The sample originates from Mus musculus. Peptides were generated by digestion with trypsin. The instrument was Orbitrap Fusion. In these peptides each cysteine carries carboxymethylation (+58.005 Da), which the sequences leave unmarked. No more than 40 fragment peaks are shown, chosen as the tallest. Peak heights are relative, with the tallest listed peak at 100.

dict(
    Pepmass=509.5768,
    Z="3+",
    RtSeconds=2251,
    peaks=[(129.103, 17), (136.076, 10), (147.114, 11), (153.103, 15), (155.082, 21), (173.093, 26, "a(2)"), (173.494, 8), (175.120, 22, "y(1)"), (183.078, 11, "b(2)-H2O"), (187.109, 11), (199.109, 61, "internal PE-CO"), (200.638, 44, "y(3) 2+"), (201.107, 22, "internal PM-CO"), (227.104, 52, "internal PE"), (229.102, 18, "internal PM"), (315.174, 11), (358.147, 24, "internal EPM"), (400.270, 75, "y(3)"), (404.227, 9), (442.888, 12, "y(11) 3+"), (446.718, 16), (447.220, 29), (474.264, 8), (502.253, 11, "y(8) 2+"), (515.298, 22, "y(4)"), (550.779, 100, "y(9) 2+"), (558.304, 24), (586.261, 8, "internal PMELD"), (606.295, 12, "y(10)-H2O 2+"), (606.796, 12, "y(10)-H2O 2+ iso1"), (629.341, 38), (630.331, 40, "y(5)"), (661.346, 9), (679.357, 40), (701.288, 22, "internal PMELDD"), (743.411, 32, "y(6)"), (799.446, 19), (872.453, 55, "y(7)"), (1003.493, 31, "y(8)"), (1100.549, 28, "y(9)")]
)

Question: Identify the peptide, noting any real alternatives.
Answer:
* EAPEPMELDDPKR (secure)